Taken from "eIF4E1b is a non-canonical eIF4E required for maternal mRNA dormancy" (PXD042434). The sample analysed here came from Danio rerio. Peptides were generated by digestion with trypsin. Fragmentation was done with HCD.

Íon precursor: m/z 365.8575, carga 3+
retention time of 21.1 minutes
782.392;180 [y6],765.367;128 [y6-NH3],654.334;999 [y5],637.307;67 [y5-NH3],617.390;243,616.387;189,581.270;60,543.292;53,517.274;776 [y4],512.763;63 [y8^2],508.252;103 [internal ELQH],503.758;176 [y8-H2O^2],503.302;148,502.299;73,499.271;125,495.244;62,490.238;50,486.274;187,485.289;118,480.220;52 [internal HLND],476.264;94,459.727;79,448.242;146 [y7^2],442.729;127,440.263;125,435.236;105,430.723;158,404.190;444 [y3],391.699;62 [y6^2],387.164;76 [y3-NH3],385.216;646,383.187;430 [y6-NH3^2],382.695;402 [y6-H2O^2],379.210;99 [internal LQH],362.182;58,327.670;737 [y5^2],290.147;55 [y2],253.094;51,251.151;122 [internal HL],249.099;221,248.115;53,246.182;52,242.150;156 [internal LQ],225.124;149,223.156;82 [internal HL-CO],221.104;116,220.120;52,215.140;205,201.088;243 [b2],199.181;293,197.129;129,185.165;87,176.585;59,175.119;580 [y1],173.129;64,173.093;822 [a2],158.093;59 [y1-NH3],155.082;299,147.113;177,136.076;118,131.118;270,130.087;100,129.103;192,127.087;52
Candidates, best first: {"AELQHLNDR": "99%"}
Elemental formula: C45H74N16O16
Monoisotopic mass: 1094.5469 Da
Mass error: +3.5 ppm
Neutral mass: 1094.551 Da
Order not fixed by the main ion series: none